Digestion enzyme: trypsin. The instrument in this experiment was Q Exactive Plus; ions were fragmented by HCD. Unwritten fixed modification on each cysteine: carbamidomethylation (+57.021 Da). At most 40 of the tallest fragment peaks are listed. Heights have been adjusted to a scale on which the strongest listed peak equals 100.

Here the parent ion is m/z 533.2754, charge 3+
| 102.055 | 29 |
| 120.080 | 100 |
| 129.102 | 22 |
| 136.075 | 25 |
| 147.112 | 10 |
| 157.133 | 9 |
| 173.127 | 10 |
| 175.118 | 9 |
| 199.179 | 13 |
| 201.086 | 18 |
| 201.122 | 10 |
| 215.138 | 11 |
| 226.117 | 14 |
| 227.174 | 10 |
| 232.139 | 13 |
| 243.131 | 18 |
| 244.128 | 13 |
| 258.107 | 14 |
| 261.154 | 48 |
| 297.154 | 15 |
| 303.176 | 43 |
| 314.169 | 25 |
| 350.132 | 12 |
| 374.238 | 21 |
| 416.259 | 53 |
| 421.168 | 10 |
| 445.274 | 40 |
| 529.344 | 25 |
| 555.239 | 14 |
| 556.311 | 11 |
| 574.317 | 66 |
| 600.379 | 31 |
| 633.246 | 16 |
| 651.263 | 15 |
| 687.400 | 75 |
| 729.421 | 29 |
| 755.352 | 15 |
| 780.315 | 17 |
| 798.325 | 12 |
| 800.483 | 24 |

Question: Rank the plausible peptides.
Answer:
- YGEAETFLLEALNK | 0.99

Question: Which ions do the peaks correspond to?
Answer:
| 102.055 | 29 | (immonium E)
| 120.080 | 100 | (immonium F)
| 129.102 | 22 | (y1-H2O+)
| 136.075 | 25 | (immonium Y)
| 147.112 | 10 | (y1+)
| 157.133 | 9 | (?)
| 173.127 | 10 | (?)
| 175.118 | 9 | (?)
| 199.179 | 13 | (internal LL-CO)
| 201.086 | 18 | (internal EA)
| 201.122 | 10 | (?)
| 215.138 | 11 | (internal LE-CO)
| 226.117 | 14 | (?)
| 227.174 | 10 | (internal LL)
| 232.139 | 13 | (?)
| 243.131 | 18 | (internal LE)
| 244.128 | 13 | (y2-NH3+)
| 258.107 | 14 | (internal GEA)
| 261.154 | 48 | (y2+)
| 297.154 | 15 | (?)
| 303.176 | 43 | (?)
| 314.169 | 25 | (internal LEA)
| 350.132 | 12 | (b3+)
| 374.238 | 21 | (y3+)
| 416.259 | 53 | (?)
| 421.168 | 10 | (b4+)
| 445.274 | 40 | (y4+)
| 529.344 | 25 | (?)
| 555.239 | 14 | (?)
| 556.311 | 11 | (y5-H2O+)
| 574.317 | 66 | (y5+)
| 600.379 | 31 | (?)
| 633.246 | 16 | (b6-H2O+)
| 651.263 | 15 | (b6+)
| 687.400 | 75 | (y6+)
| 729.421 | 29 | (?)
| 755.352 | 15 | (?)
| 780.315 | 17 | (b7-H2O+)
| 798.325 | 12 | (b7+)
| 800.483 | 24 | (y7+)

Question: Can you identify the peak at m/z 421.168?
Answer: The annotation at m/z 421.168 is b4+, which stands for the first 4 residues (YGEA), charge 1+.

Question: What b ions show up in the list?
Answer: b3, b4, b6 and b7.